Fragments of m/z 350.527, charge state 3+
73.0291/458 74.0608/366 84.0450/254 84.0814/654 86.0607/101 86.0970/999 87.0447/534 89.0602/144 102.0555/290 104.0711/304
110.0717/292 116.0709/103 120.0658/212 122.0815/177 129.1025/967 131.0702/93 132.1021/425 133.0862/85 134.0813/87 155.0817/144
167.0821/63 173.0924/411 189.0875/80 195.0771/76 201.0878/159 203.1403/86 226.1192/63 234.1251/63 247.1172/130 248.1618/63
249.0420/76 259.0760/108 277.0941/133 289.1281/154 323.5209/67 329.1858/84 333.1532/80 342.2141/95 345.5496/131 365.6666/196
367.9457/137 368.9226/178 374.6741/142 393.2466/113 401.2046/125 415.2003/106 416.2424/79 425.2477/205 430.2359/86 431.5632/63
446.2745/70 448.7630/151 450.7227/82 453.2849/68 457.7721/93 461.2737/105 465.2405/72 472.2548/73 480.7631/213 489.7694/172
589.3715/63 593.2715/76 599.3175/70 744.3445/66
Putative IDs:
  AEM[Oxidation]LKVNKT, probability 99%
Mods: oxidation on M3 | Elemental formula: C44H80N12O15S | Calculated mass: 1048.5587 Da | Bond coverage: 6 of 8 | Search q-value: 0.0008 | Protein: Tropomodulin-3 (TMOD3, Q9NYL9) | Position in protein: 248-256 | Taxon: Homo sapiens | Stretches of unproven order: M3-L4, V6-N7
Fragment annotation:
73.0291/458[none] 74.0608/366[imm. T] 84.0450/254[imm. E-18] 84.0814/654[imm. K-17] 86.0607/101[none] 86.0970/999[imm. L/I] 87.0447/534[none] 89.0602/144[none] 102.0555/290[y1-18] 104.0711/304[none]
110.0717/292[none] 116.0709/103[y2-17(2+)] 120.0658/212[y1] 122.0815/177[none] 129.1025/967[none] 131.0702/93[none] 132.1021/425[none] 133.0862/85[none] 134.0813/87[none] 155.0817/144[none]
167.0821/63[none] 173.0924/411[a2] 189.0875/80[none] 195.0771/76[none] 201.0878/159[b2] 203.1403/86[none] 226.1192/63[none] 234.1251/63[none] 247.1172/130[none] 248.1618/63[y2]
249.0420/76[none] 259.0760/108[none] 277.0941/133[none] 289.1281/154[none] 323.5209/67[none] 329.1858/84[none] 333.1532/80[none] 342.2141/95[KVN internal] 345.5496/131[none] 365.6666/196[none]
367.9457/137[none] 368.9226/178[none] 374.6741/142[none] 393.2466/113[y7-64(2+)] 401.2046/125[none] 415.2003/106[none] 416.2424/79[y7-18(2+)] 425.2477/205[y7(2+)] 430.2359/86[none] 431.5632/63[none]
446.2745/70[none] 448.7630/151[none] 450.7227/82[none] 453.2849/68[none] 457.7721/93[y8-64(2+)] 461.2737/105[y4] 465.2405/72[none] 472.2548/73[none] 480.7631/213[y8-18(2+)] 489.7694/172[y8(2+)]
589.3715/63[y5] 593.2715/76[none] 599.3175/70[none] 744.3445/66[none]

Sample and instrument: The sample under study is from Homo sapiens. Conditions of this sample: strain: HMy2.C1R transfected with HLA-B*40:02; material: B lymphoblastoid cells; extract: HLA class I-bound peptides (W6/32 immunoaffinity, acid elution). No protease was used to prepare these peptides. The instrument was Q Exactive, and the fragmentation method was HCD.